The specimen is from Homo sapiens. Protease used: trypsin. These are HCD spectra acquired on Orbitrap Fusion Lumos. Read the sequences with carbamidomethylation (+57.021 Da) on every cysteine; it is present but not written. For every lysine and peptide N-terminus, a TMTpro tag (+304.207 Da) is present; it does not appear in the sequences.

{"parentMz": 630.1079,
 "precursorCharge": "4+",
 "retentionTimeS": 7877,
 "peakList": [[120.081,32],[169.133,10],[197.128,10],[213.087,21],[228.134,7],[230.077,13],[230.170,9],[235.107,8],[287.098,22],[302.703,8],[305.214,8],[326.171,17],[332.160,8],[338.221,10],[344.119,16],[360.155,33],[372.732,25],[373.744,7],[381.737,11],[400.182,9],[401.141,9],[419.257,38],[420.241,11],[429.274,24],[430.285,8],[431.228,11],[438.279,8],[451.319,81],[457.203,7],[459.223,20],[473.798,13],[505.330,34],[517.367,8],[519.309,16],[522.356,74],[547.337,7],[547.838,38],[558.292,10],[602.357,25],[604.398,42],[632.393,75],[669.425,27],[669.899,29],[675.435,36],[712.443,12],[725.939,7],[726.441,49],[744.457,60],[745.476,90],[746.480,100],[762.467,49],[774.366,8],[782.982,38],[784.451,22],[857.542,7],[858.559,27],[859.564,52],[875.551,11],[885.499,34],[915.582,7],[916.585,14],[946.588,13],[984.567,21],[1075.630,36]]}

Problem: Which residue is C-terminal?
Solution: Lysine [K].

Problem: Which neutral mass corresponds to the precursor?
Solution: Result 2516.402 Da; calc: (m/z − 1.00728) × 4.

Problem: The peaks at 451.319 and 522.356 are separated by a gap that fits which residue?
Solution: A residue mass of 71.037, that of alanine (A), matches the observed gap of 71.037.

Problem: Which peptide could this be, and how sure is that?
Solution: SLVASLAEPDFVVTDFAK
Confidence: 0.99

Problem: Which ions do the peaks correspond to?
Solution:
120.08	imm F
305.21	tag ion
360.16	internal PDF
451.32	y1+
459.22	internal PDFV
505.33	b2+
522.36	y2+
558.29	internal PDFVV
604.40	b3+
669.43	y3+
675.44	b4+
744.46	b5-H2O+
762.47	b5+
784.45	y4+
857.54	b6-H2O+
875.55	b6+
885.50	y5+
946.59	b7+
984.57	y6+
1075.63	b8+

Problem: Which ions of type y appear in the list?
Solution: y1, y2, y3, y4, y5 and y6.

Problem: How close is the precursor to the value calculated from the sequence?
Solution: The m/z calculates to 630.1079, so the error is +0.1 ppm.

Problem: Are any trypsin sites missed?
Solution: Count: 0.

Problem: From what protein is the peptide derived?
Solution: Ubiquitin-like modifier-activating enzyme 1 (UBA1, P22314), residues 305 to 322.